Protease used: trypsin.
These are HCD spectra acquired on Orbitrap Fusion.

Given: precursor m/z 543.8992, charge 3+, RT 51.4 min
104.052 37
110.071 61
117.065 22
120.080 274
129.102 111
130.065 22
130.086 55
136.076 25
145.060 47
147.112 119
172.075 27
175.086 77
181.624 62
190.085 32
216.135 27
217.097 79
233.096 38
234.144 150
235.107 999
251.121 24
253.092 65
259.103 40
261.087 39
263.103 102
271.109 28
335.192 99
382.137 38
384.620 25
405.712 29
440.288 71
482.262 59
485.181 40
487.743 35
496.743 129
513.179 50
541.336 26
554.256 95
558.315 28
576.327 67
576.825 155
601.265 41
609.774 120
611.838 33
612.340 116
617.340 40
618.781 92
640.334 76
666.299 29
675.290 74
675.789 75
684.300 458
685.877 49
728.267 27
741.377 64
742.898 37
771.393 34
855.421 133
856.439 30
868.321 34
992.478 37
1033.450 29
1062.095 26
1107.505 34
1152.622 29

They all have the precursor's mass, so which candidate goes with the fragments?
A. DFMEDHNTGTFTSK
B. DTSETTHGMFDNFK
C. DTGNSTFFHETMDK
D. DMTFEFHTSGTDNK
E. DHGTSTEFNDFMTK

Answer: A, DFMEDHNTGTFTSK. The matched b and y ions number 14 for A, 1 for B, 1 for C, 1 for D and 2 for E.

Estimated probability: 0.99
Labelled peaks: [(104.052, "Imm-M"), (110.071, "Imm-H"), (120.080, "Imm-F"), (129.102, "y1-H2O"), (130.086, "y1-NH3"), (147.112, "y1"), (216.135, "y2-H2O"), (234.144, "y2"), (235.107, "a2"), (253.092, "DH internal"), (263.103, "b2"), (335.192, "y3"), (382.137, "EDH internal"), (482.262, "y4"), (487.743, "y9-H2O(2+)"), (496.743, "y9(2+)"), (513.179, "MEDH internal"), (554.256, "y10(2+)"), (609.774, "y11-H2O(2+)"), (618.781, "y11(2+)"), (640.334, "y6"), (675.290, "y12-H2O(2+)"), (675.789, "y12-NH3(2+)"), (684.300, "y12(2+)"), (741.377, "y7"), (855.421, "y8"), (992.478, "y9"), (1107.505, "y10")]